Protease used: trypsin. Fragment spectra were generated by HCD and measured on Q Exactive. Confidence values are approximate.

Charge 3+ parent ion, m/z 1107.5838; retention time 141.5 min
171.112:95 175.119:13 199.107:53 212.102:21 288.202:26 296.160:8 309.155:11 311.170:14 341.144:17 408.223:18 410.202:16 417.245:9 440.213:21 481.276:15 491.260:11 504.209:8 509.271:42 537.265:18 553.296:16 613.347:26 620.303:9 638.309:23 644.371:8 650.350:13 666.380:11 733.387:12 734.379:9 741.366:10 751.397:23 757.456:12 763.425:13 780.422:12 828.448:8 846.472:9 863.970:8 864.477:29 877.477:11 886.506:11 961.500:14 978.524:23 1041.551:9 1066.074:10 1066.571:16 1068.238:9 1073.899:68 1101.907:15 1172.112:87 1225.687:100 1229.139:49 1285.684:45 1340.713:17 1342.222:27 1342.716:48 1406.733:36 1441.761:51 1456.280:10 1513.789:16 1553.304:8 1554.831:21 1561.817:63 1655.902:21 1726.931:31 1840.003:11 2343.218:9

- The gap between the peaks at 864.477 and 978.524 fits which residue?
  The gap equals 114.047 and corresponds to asparagine (N), which has a residue mass of 114.043.

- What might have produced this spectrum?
  1. TPPNVEILNPDQYIATITDPNKELNIEIR (confidence 99%)

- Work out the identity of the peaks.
  a2 (171.112), y1 (175.119), b2 (199.107), int. PN (212.102), y2 (288.202), b3 (296.160), int. PPN (309.155), int. PNV (311.170), int. PDQ (341.144), int. PPNV (408.223), b4 (410.202), y3 (417.245), int. PNVE (440.213), a5 (481.276), b5-H2O (491.260), int. PDQY (504.209), b5 (509.271), int. PPNVE (537.265), int. PNVEI (553.296), y10 2+ (613.347), b6-H2O (620.303), b6 (638.309), y5 (644.371), int. PPNVEI (650.350), int. PNVEIL (666.380), b7-H2O (733.387), b7 (751.397), y6 (757.456), y14 2+ (828.448), b8-H2O (846.472), y15 2+ (863.970), b8 (864.477), y7 (886.506), b9-NH3 (961.500), b9 (978.524), y27 3+ (1041.551), y18 2+ (1066.074), y18 2+ iso1 (1066.571), y28 3+ (1073.899), precursor-NH3 3+ (1101.907), y20 2+ (1172.112), y10 (1225.687), y21 2+ (1229.139), y22 2+ (1285.684), y11 (1340.713), y23 2+ (1342.222), y23 2+ iso1 (1342.716), y24 2+ (1406.733), y12 (1441.761), y25 2+ (1456.280), y27-NH3 2+ (1553.304), y13 (1554.831), y27 2+ (1561.817), y14 (1655.902), y15 (1726.931), y16 (1840.003), y20 (2343.218)